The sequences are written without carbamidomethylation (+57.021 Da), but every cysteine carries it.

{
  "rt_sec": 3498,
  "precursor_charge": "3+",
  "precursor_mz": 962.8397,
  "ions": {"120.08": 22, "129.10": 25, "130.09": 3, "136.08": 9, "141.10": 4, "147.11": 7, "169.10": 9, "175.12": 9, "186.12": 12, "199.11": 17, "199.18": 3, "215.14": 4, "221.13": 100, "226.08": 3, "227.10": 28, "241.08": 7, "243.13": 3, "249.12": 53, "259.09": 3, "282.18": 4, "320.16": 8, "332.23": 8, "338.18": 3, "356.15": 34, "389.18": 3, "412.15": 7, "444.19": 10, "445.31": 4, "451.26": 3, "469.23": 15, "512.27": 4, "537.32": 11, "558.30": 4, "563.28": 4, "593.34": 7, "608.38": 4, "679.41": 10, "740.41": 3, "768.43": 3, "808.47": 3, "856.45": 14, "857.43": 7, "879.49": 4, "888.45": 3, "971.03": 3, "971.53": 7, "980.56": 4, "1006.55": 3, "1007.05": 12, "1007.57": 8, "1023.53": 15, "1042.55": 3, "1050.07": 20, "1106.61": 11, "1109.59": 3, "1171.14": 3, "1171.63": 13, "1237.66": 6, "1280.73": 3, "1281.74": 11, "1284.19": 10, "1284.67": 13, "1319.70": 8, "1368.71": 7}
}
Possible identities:
* TFAPEEISAMVLTKMKETAEAYLGKK - 0.99
Mods: none; Formula: C129H212N30O40S2; Calculated monoisotopic mass: 2885.4919 Da; Error: +1.9 ppm; Share of listed intensity explained: 74%; Cleavages seen: 18 of 25; Protein: Endoplasmic reticulum chaperone BiP (HSPA5, P11021); Location: 139-164; Organism: Homo sapiens; Measured neutral mass: 2885.497 Da; Residues whose order the peaks leave open: T1-F2, P4-E5, M10-K14, G24-K25
Matched peaks: 120.08 imm(F), 129.10 y1-H2O, 130.09 y1-NH3, 136.08 imm(Y), 141.10 int(AP-CO), 147.11 y1, 169.10 int(AP), 186.12 int(GK), 199.11 int(PE-CO), 215.14 int(LT), 221.13 a2, 227.10 int(PE), 241.08 int(EE-H2O), 243.13 int(EI), 249.12 b2, 259.09 int(EE), 320.16 b3, 332.23 y3, 356.15 int(PEE), 389.18 int(MKE), 445.31 y4, 469.23 int(PEEI), 608.38 y5, 679.41 y6, 808.47 y7, 856.45 y23^3, 879.49 y8, 971.03 y17^2, 980.56 y9, 1006.55 y18^2, 1050.07 y19^2, 1106.61 y20^2, 1109.59 y10, 1171.14 y21^2, 1237.66 y11, 1284.19 y23^2, 1319.70 y24^2, 1368.71 y12

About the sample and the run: The analysed material came from Homo sapiens. Cleavage enzyme: trypsin. Dissociation method: HCD.